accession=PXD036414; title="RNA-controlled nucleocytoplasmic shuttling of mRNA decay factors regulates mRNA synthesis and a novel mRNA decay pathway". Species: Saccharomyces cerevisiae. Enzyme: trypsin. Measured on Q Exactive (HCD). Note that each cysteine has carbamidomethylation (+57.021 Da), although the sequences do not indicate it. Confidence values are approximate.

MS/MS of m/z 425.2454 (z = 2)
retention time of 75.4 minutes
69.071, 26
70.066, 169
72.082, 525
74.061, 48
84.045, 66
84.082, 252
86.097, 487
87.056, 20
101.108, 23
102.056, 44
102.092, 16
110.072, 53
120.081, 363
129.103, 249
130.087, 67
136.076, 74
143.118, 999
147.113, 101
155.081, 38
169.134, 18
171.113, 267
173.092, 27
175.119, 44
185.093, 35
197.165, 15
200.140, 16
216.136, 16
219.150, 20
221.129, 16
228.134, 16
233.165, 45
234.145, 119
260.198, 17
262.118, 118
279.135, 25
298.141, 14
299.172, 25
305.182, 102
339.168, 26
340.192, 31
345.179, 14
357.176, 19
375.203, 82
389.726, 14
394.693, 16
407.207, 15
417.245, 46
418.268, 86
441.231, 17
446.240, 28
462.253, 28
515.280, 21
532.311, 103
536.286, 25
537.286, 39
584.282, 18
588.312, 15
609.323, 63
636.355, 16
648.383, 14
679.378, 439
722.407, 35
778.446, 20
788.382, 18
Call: AVFNLASK [very high]
PTMs: none
Formula: C39H64N10O11
Calculated monoisotopic mass: 848.4756 Da
Mass error: +0.8 ppm
Cleavages seen: 7 of 7
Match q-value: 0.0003
Protein match: Carbamoyl phosphate synthase arginine-specific large chain (CPA2, P03965)
Measured neutral mass: 848.476 Da
Assignments:
imm. V: 72.082
imm. K-NH3: 84.082
imm. L/I: 86.097
imm. N: 87.056
imm. K: 101.108
imm. F: 120.081
y(1)-H2O: 129.103
y(1)-NH3: 130.087
a(2): 143.118
y(1): 147.113
b(2): 171.113
int(NL-CO): 200.140
y(2)-H2O: 216.136
int(NL): 228.134
y(2): 234.145
int(FN): 262.118
int(NLA): 299.172
y(3): 305.182
y(6)++: 340.192
int(FNL): 375.203
y(7)++: 389.726
y(4): 418.268
int(FNLA): 446.240
y(5)-NH3: 515.280
y(5): 532.311
y(6): 679.378
y(7): 778.446